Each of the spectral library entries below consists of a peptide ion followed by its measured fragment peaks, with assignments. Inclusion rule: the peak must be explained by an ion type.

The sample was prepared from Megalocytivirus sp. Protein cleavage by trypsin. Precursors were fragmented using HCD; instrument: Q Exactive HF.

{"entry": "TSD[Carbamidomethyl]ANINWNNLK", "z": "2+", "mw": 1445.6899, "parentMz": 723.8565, "mass": [129.10,130.09,147.11,161.09,189.09,260.20,331.12,342.18,343.13,358.14,361.13,374.24,415.17,432.17,488.28,657.34,674.36,771.38,788.41,901.49,998.50,1015.54,1086.57,1258.61], "rel": [0.86,0.27,0.47,0.33,0.16,0.20,0.18,0.13,0.29,0.20,0.25,0.36,0.13,0.17,0.50,0.16,0.49,0.26,1.00,0.39,0.13,0.40,0.31,0.15], "ion": ["y1-H2O","y1-NH3","y1","a2","b2","y2","internal SD[Carbamidomethyl]A","internal NIN","b3-H2O","internal D[Carbamidomethyl]AN","b3","y3","internal NWN","b4","y4","y5-NH3","y5","y6-NH3","y6","y7","y8-NH3","y8","y9","y10"]}
Conf.: high

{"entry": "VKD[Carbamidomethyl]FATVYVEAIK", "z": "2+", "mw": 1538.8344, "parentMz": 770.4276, "mass": [120.08,129.10,130.09,136.08,147.11,211.14,228.17,260.20,331.23,391.16,400.22,435.22,460.28,463.22,559.35,720.89,722.42,922.53,993.57,1140.63,1312.68], "rel": [0.24,1.00,0.14,0.30,0.20,0.03,0.12,0.05,0.07,0.04,0.13,0.03,0.07,0.03,0.04,0.05,0.07,0.04,0.08,0.08,0.13], "ion": ["immonium F","y1-H2O","y1-NH3","immonium Y","y1","b2-NH3","b2","y2","y3","internal D[Carbamidomethyl]FA","b3","internal ATVY","y4","internal YVEA","y5","y12^2","y6","y8","y9","y10","y11"]}
Conf.: high

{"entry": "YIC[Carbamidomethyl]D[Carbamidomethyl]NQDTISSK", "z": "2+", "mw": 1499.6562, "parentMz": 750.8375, "mass": [129.10,130.09,133.04,136.08,147.11,216.13,234.14,249.16,274.12,277.15,303.17,321.18,333.09,434.26,437.18,447.13,535.31,575.19,603.76,604.25,612.77,650.33,778.40,892.44,1047.45,1064.49,1206.50,1207.48,1224.52], "rel": [0.08,0.05,0.27,0.80,0.12,0.05,0.17,1.00,0.03,0.15,0.04,0.47,0.12,0.10,0.06,0.07,0.17,0.03,0.06,0.07,0.10,0.12,0.06,0.16,0.04,0.19,0.05,0.05,0.32], "ion": ["y1-H2O","y1-NH3","immonium C(cam)","immonium Y","y1","y2-H2O","y2","a2","internal IC[Carbamidomethyl]","b2","y3-H2O","y3","internal C[Carbamidomethyl]D[Carbamidomethyl]","y4","b3","internal C[Carbamidomethyl]D[Carbamidomethyl]N","y5","internal C[Carbamidomethyl]D[Carbamidomethyl]NQ","y10-H2O^2","y10-NH3^2","y10^2","y6","y7","y8","y9-NH3","y9","y10-H2O","y10-NH3","y10"]}
Conf.: high